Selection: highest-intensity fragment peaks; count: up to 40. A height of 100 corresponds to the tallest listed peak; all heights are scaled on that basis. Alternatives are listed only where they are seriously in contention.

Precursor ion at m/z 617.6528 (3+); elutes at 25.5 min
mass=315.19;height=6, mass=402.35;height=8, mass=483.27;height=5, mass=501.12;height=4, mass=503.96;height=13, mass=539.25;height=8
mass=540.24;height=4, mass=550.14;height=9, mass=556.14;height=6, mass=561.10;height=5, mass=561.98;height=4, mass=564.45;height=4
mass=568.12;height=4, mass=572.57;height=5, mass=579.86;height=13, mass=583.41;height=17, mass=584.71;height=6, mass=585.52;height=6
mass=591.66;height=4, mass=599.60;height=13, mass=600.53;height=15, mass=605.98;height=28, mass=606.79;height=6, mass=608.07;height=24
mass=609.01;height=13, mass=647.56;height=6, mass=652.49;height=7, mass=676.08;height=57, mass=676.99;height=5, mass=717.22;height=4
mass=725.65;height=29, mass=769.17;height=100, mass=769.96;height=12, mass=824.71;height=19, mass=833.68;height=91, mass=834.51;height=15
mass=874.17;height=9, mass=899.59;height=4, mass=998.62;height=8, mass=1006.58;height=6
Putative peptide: NAESVGKPEC[+71.0371]IIHPASK [99%]
Elemental formula: C79H131N23O26S; Theoretical neutral mass: 1849.9356 Da; Mass error: +0.5 ppm
What each peak is: b3 315.19 | b5-H2O 483.27 | y5 539.25 | y16+++ 579.86 | y10++ 583.41 | b11++ 600.53 | y11++ 647.56 | y6 652.49 | y12++ 676.08 | y13++ or b13++ 725.65 | y14++ 769.17 | y15-H2O++ 824.71 | y15++ 833.68

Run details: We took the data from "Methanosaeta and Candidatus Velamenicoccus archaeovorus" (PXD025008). Protease: trypsin. Precursors were fragmented using CID; instrument: LTQ Orbitrap Velos. Fragment masses are of low resolution, good to about 0.5 m/z.